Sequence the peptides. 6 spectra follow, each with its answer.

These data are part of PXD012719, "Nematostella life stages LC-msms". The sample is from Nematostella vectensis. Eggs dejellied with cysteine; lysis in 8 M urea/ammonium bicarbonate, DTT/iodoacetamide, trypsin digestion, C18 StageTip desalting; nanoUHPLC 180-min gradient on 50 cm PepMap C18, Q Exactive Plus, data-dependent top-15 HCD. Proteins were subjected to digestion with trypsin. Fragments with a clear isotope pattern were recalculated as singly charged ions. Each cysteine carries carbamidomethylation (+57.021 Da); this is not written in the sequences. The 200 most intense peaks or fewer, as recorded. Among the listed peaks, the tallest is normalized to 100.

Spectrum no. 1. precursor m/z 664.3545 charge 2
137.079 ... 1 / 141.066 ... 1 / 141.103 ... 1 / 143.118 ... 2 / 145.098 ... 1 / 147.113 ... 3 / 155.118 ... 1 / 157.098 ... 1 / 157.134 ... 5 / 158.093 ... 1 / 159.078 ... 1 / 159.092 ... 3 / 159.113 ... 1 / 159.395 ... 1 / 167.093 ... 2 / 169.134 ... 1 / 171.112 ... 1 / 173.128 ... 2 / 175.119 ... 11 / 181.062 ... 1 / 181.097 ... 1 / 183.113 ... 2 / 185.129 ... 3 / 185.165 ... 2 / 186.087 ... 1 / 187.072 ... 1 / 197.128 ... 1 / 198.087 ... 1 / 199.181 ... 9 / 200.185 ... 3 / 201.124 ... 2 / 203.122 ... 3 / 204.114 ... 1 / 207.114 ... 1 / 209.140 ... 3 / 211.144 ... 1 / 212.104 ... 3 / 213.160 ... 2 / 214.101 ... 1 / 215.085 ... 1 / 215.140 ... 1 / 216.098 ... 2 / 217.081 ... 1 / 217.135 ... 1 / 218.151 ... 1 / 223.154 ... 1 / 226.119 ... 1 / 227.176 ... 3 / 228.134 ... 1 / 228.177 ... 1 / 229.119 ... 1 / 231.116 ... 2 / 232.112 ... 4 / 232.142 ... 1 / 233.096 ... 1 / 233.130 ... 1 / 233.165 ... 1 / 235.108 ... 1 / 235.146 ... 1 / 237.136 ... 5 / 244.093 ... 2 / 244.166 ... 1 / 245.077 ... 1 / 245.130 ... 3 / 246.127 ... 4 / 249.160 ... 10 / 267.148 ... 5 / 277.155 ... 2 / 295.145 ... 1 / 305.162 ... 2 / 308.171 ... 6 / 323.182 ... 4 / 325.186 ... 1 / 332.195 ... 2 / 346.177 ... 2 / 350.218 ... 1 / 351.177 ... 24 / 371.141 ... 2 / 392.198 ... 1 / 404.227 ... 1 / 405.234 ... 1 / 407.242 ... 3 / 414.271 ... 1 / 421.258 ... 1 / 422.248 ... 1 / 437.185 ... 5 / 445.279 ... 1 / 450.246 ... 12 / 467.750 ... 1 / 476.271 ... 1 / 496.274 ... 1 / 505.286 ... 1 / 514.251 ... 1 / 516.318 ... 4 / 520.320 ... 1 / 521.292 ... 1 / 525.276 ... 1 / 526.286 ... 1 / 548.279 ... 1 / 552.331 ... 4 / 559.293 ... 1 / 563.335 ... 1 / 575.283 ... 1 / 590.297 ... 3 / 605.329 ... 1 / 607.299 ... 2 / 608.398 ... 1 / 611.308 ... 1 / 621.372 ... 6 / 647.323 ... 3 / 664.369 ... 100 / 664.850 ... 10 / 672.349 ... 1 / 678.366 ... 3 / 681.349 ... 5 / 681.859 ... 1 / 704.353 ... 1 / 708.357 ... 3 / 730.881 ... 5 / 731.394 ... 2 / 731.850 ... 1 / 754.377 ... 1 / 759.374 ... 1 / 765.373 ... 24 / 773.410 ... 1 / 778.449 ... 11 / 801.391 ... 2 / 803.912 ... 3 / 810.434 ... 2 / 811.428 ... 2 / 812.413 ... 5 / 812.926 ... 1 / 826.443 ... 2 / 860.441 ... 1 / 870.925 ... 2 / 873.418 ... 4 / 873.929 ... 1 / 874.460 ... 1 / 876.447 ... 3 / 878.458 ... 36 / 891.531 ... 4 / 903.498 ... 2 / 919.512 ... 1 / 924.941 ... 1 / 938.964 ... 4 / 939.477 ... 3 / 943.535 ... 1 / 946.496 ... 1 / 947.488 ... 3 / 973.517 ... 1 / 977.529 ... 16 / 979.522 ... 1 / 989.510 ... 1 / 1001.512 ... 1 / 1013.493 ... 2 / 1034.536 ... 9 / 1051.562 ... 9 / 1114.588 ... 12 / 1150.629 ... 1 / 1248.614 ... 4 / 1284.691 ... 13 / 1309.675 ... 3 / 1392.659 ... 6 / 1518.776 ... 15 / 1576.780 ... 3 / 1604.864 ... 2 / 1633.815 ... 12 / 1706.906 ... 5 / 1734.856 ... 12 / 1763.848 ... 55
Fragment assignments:
ion	m/z
y8	878.458
y7	765.373
b3	351.177
y9	977.529
b4	450.246
y10	1114.588
y1	175.119
a3	323.182
y6	708.357
int. HVIG	407.242
y5	607.299
b5	563.335
a4	422.248
y11-H2O++	605.329
y1-NH3	158.093
y8-H2O	860.441
int. LHV	350.218
y3	405.234
y4	476.271
Proposed sequence: (carb)-GLHVIGTMAMVR 85%
PTMs: carbamylation on the N-terminus
Molecular formula: C56H98N18O15S2
Calculated monoisotopic mass: 1326.6900 Da
From protein: Cytosol aminopeptidase domain-containing protein (NEMVEDRAFT_v1g189660, A7SGM8)
Residues the ladder does not order: G1-L2, M10-V11

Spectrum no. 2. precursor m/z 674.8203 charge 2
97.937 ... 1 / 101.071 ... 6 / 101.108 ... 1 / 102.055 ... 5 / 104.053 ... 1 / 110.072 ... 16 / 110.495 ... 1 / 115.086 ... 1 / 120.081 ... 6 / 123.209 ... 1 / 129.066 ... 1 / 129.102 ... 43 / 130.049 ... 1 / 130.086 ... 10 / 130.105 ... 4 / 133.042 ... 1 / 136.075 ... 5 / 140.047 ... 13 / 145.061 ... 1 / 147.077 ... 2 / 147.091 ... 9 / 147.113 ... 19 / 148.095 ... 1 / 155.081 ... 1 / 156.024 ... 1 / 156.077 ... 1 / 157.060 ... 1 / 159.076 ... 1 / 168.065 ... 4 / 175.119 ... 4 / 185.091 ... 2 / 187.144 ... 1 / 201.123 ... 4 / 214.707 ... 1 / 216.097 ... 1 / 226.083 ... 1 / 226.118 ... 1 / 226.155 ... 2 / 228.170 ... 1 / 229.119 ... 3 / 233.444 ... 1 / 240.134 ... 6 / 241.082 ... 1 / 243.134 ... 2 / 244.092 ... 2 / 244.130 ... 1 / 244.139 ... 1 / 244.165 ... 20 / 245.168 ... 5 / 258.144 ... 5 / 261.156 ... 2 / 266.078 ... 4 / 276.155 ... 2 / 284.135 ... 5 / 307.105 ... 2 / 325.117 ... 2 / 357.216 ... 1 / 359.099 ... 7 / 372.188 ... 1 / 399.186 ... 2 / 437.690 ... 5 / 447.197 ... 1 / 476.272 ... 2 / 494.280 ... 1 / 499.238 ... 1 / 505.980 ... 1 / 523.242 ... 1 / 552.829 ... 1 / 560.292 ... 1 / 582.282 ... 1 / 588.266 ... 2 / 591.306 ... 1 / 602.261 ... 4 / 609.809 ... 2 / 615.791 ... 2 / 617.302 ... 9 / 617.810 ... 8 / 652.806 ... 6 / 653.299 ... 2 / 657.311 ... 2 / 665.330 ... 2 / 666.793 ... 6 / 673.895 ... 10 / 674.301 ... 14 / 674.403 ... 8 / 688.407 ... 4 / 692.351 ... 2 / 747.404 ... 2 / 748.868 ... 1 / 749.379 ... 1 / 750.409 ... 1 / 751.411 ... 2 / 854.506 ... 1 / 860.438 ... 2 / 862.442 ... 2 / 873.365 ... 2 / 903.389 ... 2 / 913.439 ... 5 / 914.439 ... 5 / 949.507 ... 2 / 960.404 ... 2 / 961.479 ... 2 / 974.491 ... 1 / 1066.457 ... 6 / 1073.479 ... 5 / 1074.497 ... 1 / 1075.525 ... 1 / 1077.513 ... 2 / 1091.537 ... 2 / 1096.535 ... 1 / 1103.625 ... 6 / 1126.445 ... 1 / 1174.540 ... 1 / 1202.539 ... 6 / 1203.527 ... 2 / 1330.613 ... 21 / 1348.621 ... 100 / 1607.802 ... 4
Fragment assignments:
ion	m/z
y1-H2O	129.102
y1	147.113
y1-NH3	130.086
y11++	617.302
b11	1202.539
y2-H2O	258.144
b10	1073.479
immonium E	102.055
y1-H2O 13C	130.105
y7	862.442
y2	276.155
y6	747.404
y4	476.272
b9	960.404
y8	961.479
b8	873.365
y5	591.306
y9	1075.525
immonium K	101.108
a2	145.061
Proposed sequence: N(deam)GTNVDRDSLEK 90%
PTMs: deamidation on N1
Molecular formula: C53H89N17O24
Calculated monoisotopic mass: 1347.6266 Da
From protein: Caspase-3 (NEMVEDRAFT_v1g234845, A7S364)
Residues the ladder does not order: G2-T3

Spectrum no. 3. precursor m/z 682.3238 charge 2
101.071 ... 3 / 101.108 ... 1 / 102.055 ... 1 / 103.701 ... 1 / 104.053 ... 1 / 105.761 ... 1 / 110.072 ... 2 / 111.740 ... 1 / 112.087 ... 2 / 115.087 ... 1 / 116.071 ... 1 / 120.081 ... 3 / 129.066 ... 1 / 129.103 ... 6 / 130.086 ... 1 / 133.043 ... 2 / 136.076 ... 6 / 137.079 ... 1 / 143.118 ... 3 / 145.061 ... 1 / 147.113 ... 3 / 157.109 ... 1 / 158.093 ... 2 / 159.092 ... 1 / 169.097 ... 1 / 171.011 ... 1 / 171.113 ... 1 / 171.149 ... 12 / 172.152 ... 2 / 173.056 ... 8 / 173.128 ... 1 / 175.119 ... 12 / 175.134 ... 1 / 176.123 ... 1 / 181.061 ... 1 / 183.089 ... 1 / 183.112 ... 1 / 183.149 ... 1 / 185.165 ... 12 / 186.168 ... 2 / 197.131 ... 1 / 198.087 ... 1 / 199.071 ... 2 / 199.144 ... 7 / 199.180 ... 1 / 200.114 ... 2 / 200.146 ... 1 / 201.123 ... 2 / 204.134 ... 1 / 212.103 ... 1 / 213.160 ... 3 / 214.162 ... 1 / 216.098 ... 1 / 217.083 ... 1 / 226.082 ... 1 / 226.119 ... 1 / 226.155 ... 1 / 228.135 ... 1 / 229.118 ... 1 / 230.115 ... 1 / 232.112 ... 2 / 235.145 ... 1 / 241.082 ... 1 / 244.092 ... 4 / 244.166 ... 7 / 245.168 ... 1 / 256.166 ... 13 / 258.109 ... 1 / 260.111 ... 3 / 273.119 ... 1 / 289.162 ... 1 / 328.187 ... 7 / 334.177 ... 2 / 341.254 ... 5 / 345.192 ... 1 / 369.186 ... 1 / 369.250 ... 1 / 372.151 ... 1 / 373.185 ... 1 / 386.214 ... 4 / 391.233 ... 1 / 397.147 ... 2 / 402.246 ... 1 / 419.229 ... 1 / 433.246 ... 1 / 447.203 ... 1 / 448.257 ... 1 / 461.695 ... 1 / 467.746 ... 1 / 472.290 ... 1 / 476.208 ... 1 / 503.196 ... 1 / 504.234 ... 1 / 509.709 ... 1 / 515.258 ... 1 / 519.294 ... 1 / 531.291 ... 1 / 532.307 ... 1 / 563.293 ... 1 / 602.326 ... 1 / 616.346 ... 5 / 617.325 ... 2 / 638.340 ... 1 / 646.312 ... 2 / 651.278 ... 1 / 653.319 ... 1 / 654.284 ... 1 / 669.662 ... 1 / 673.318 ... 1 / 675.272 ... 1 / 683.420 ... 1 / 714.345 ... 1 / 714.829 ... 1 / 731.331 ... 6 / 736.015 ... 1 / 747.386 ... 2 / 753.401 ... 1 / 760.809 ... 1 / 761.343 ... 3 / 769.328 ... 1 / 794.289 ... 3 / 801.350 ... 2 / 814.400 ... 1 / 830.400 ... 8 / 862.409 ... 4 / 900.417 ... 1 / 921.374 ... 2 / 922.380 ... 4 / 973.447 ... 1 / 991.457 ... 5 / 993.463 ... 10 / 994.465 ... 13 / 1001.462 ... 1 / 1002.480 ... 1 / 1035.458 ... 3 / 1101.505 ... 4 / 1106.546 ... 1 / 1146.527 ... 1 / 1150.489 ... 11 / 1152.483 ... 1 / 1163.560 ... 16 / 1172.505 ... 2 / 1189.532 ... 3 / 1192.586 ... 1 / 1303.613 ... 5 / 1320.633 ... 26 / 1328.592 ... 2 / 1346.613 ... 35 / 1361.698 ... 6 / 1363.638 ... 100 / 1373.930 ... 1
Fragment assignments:
ion	m/z
y1	175.119
a2	185.165
b3	328.187
y7 13C	922.380
b2	213.160
y6	761.343
y5	646.312
y7	921.374
immonium R-NH3	112.087
a2 13C	186.168
y1-NH3	158.093
immonium C(cam)	133.043
y4	531.291
immonium E	102.055
y3	402.246
y2	289.162
b2 13C	214.162
y1 13C	176.123
y1-H2O	157.109
Proposed sequence: VIDLCDDEINR picked at isotope +2 90%
PTMs: only the fixed ones
Molecular formula: C55H92N16O22S
Calculated monoisotopic mass: 1360.6293 Da
From protein: Mitochondrial import receptor subunit TOM70 (NEMVEDRAFT_v1g234457, A7RTM1)
Residues the ladder does not order: V1-I2

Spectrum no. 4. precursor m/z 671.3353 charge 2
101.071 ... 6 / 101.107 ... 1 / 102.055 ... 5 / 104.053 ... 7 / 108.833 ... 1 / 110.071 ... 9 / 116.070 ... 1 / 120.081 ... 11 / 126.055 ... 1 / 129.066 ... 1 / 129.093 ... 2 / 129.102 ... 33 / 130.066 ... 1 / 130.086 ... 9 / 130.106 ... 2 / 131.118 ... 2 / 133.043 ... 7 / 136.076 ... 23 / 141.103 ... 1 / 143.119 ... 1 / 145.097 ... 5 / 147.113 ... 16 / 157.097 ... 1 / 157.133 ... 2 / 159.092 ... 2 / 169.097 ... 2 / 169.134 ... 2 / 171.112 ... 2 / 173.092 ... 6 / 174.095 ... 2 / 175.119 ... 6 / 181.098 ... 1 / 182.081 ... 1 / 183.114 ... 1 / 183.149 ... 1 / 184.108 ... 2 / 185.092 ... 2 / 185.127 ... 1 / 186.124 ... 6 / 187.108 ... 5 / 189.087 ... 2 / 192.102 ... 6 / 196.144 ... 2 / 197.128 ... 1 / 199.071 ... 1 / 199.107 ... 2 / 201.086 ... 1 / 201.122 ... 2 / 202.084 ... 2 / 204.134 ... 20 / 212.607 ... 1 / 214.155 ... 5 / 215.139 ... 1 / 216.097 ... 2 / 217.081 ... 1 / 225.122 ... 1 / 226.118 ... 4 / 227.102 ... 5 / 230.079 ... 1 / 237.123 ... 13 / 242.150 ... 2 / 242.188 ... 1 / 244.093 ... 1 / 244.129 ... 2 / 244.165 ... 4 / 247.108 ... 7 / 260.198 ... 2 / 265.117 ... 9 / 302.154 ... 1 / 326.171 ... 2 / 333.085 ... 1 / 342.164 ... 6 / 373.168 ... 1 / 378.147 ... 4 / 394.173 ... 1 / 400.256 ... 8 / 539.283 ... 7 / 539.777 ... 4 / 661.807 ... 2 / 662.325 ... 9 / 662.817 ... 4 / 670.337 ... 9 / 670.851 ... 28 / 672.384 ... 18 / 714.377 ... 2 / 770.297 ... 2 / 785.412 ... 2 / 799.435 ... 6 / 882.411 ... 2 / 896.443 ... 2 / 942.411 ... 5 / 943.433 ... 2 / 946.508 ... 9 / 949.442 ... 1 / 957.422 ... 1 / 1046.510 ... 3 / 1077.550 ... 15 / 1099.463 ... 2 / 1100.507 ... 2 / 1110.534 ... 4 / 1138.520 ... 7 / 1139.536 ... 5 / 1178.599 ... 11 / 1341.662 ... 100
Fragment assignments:
ion	m/z
prec	1341.662
y1-H2O	129.102
immonium Y	136.076
y2	204.134
y1	147.113
y9	1077.550
a2	237.123
y10	1178.599
immonium F	120.081
y8	946.508
prec-H2O++	662.325
y1-NH3	130.086
b2	265.117
y4	400.256
b2-H2O	247.108
y9++	539.283
immonium M	104.053
b9	1138.520
y2-H2O	186.124
y7	799.435
b7	942.411
immonium E	102.055
y2-NH3	187.108
prec-NH3++	662.817
a9	1110.534
b3-H2O	378.147
y1-H2O 13C	130.106
int. EPV	326.171
immonium K	101.107
Proposed sequence: YTMFNREPVGK 99%
PTMs: none
Molecular formula: C60H92N16O17S
Calculated monoisotopic mass: 1340.6547 Da
From protein: NADH dehydrogenase [ubiquinone] flavoprotein 2, mitochondrial (NEMVEDRAFT_v1g90754, A7RRK0)
Residues the ladder does not order: N5-E7, P8-V9

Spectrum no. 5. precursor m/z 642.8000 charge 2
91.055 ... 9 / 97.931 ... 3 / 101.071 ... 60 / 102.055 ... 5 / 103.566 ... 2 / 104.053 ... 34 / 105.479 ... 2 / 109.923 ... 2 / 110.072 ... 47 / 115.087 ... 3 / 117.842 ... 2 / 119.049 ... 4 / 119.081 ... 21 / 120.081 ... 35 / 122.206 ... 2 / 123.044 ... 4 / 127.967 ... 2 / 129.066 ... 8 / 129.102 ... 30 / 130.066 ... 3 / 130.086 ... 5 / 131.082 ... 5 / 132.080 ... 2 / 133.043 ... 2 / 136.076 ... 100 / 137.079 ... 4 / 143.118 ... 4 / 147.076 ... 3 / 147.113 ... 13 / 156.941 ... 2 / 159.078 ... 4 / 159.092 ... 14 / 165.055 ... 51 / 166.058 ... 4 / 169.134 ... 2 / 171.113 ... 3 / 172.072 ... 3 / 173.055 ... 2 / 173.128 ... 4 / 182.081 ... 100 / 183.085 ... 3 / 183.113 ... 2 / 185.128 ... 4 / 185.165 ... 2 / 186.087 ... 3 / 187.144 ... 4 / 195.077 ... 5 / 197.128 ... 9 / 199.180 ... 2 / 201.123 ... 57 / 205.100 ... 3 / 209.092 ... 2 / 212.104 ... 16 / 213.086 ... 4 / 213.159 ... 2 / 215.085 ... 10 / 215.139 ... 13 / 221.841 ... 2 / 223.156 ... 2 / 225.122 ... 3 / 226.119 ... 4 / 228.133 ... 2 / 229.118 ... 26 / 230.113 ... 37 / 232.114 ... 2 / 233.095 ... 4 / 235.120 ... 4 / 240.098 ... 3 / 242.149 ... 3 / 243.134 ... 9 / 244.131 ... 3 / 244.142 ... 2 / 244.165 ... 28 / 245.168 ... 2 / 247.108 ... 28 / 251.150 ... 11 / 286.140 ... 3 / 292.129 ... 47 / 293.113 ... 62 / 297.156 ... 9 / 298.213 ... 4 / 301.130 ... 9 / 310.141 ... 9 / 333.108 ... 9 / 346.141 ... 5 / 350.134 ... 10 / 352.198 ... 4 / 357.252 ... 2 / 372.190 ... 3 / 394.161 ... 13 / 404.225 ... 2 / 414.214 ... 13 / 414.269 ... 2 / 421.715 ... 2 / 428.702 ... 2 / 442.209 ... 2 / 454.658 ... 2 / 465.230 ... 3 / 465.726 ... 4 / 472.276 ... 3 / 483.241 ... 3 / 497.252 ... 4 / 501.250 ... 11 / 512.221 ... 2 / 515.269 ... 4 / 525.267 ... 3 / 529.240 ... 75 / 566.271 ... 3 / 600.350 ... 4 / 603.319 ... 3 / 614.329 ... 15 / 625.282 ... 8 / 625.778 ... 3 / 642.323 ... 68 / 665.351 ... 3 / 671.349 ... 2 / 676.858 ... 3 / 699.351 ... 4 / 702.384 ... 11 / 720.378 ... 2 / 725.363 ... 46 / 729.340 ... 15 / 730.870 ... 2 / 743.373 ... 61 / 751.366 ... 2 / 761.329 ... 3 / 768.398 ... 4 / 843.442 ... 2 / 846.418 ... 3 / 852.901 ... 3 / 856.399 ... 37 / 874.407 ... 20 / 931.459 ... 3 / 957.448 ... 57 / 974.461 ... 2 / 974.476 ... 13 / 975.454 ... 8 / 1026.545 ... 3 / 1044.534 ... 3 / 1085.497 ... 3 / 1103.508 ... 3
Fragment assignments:
ion	m/z
immonium Y	136.076
y1	182.081
b4	529.240
y2-NH3	293.113
b6	743.373
immonium Q	101.071
a2	201.123
b8-H2O	957.448
y2-H2O	292.129
immonium H	110.072
b6-H2O	725.363
int. TQ	230.113
b7-H2O	856.399
immonium M	104.053
b2	229.118
b7	874.407
int. TQ-H2O	212.104
int. LYH	414.214
y3-NH3	394.161
int. IT	215.139
a4	501.250
int. HI	251.150
int. TM-H2O	215.085
int. YH	301.130
y2	310.141
int. IT-H2O	197.128
b8	975.454
int. IT-CO	187.144
int. TM	233.095
int. HIT	352.198
immonium Y 13C	137.079
b9-H2O	1085.497
b6++	372.190
int. TM-CO	205.100
b9	1103.508
y1 13C	183.085
a7	846.418
int. HITM	483.241
int. HI-CO	223.156
b7-H2O++	428.702
Proposed sequence: DLYHITMTQY 99%
PTMs: none
Molecular formula: C58H85N13O18S
Calculated monoisotopic mass: 1283.5856 Da
Residues the ladder does not order: D1-L2, Y3-H4, I5-T6

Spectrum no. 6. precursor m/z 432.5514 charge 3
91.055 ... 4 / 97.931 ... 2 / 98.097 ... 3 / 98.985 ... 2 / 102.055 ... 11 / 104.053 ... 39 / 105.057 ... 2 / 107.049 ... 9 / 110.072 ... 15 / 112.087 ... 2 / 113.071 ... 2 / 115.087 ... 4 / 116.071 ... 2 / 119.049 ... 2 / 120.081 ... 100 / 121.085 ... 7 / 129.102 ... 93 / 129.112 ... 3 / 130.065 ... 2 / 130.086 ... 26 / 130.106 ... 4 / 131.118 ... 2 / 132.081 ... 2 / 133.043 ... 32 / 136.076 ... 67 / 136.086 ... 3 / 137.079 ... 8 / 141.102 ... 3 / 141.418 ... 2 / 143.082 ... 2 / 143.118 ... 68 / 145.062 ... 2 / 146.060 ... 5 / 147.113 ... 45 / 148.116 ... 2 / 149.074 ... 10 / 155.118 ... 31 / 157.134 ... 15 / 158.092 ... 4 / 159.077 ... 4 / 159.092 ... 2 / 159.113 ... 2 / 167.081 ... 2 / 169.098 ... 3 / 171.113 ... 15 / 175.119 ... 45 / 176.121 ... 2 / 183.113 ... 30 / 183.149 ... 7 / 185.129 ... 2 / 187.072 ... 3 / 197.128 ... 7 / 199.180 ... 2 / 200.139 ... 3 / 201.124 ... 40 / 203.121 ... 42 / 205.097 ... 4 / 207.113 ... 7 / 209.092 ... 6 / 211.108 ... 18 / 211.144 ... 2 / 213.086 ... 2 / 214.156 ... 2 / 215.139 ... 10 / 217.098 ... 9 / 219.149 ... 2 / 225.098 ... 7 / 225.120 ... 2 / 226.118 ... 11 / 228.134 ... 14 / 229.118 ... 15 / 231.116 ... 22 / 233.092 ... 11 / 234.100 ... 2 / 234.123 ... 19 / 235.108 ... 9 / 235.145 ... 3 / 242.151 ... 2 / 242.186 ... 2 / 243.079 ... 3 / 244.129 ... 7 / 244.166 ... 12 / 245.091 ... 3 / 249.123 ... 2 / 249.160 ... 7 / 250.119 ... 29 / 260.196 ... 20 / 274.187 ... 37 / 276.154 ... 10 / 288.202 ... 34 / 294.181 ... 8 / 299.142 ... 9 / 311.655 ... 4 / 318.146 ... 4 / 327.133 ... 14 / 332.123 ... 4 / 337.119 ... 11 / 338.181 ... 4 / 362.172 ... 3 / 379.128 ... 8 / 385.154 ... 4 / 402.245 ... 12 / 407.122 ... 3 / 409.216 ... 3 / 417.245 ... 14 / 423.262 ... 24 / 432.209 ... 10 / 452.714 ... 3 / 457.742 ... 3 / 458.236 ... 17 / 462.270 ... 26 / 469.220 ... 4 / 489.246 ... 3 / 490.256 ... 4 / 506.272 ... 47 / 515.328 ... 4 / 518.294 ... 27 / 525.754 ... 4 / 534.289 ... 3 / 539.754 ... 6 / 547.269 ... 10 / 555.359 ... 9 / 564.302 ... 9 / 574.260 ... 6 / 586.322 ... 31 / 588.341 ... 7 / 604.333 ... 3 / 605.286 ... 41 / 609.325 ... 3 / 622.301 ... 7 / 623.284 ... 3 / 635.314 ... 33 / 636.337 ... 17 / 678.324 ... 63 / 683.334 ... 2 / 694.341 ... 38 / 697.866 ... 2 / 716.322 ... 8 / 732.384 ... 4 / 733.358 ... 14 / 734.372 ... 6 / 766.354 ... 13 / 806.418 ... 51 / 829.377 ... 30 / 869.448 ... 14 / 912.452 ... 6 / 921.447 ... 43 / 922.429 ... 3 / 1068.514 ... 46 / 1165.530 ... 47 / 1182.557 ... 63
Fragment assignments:
ion	m/z
immonium F	120.081
y5	678.324
y9	1182.557
y6	806.418
y9-NH3	1165.530
y8	1068.514
y1	175.119
y7	921.447
y2	288.202
immonium C(cam)	133.043
y4	518.294
b2-NH3	211.108
b2	228.134
y3	417.245
immonium E	102.055
immonium F 13C	121.085
y1-NH3	158.092
y8-H2O++	525.754
immonium R	129.112
a2	200.139
y7-NH3++	452.714
immonium R-NH3	112.087
y1 13C	176.121
Proposed sequence: LNFDKCTELR 99%
PTMs: only the fixed ones
Molecular formula: C55H90N16O18S
Calculated monoisotopic mass: 1294.6340 Da
From protein: Vitellogenin (NEMVEDRAFT_v1g205229, A7S177)
Residues the ladder does not order: none